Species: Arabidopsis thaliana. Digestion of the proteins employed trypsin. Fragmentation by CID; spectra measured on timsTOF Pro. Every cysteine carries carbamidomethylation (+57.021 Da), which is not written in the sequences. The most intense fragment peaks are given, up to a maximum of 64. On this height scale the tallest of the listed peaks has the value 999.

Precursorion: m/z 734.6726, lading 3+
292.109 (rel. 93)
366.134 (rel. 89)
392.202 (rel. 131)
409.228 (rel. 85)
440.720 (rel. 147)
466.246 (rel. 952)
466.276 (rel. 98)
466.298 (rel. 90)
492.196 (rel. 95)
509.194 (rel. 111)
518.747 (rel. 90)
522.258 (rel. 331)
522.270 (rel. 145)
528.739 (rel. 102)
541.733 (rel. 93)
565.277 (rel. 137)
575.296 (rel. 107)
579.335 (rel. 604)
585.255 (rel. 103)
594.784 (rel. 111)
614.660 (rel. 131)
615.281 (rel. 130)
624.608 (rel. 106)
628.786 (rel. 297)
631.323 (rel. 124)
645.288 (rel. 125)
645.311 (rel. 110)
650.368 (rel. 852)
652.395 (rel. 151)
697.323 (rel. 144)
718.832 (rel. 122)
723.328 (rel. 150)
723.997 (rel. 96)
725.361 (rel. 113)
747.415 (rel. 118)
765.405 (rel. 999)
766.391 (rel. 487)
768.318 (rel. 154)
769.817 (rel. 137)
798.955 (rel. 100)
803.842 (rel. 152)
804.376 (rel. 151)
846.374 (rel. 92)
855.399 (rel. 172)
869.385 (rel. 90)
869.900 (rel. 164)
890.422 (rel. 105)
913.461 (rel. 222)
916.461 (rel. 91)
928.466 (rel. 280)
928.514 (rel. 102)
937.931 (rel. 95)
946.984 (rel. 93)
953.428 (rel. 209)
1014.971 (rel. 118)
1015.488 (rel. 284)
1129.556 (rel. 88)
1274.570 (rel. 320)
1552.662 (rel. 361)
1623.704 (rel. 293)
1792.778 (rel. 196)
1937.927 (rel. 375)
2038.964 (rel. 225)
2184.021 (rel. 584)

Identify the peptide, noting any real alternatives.
YTKEPFFCNSYDAIGAYR
Reliability: 99%

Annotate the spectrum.
765.405 = y7 | 466.246 = y4 | 650.368 = y6 | 579.335 = y5 | 766.391 = b6 | 1937.927 = y16 | 1552.662 = b12 | 522.258 = b4 | 1274.570 = b10 | 628.786 = b10-H2O++ | 1623.704 = b13 | 1015.488 = y9 | 928.466 = y8 | 2038.964 = y17 | 913.461 = b7 | 1792.778 = y15-NH3 | 768.318 = b12-NH3++ | 803.842 = b13-NH3++ | 565.277 = y10++ | 392.202 = y3-NH3 | 645.288 = y11++ | 718.832 = y12++ | 585.255 = b9-H2O++ | 528.739 = b8-NH3++ | 366.134 = int SYD | 1129.556 = y10 | 409.228 = y3

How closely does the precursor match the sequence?
The calculated m/z is 734.6702, so the error is +3.3 ppm.

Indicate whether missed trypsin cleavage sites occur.
1 found, after K3.